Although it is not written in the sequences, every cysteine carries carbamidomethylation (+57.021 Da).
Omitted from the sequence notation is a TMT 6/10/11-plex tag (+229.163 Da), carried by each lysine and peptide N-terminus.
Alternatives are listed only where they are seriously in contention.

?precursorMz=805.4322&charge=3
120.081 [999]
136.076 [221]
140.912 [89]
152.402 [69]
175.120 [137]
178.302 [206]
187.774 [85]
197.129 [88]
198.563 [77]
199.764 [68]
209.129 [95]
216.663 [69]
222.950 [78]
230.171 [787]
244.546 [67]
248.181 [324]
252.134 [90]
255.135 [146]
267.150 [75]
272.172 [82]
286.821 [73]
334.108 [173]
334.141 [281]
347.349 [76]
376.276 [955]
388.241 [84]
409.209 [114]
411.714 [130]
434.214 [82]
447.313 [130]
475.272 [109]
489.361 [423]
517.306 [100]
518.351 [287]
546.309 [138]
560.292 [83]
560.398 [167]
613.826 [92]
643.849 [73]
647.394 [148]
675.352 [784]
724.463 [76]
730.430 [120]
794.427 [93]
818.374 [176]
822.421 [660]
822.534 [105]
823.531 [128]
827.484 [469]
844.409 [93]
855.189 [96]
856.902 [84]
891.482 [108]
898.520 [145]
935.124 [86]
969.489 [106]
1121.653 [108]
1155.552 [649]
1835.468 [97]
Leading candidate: SASAEFFADIALAPM(ox)EAAK
Confidence: 0.95
Mods: oxidation on M15; Chemical formula: C103[13C]8H174N22[15N]2O33S; Calculated monoisotopic mass: 2413.2605 Da; Mass error: +5.9 ppm; Intensity explained: 60%; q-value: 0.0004; Organism: Mus musculus; Measured neutral mass: 2413.275 Da; Residues the ladder does not order: S1-A2, A8-D9, I10-A13
Marked peaks: y1 = 376.276; y2 = 447.313; y3 = 518.351; y4 = 647.394; y5 = 794.427; y6 = 891.482; b2 = 388.241; b3 = 475.272; b4 = 546.309; b5 = 675.352; b6 = 822.421; b7 = 969.489; b9 = 1155.552; y5-CH4SO = 730.430; y6-CH4SO = 827.484; y7-CH4SO = 898.520; int. FAD = 334.141; immonium F = 120.081; cleaved tag = 230.171

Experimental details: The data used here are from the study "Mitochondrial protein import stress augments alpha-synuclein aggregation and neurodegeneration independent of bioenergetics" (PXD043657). Source species: Mus musculus. The sample: material: spinal cord, Triton X-100 insoluble fraction; extract: 0.5% Triton X-100 insoluble fraction. Cleavage enzyme: trypsin. The instrument in this experiment was Orbitrap Fusion Lumos.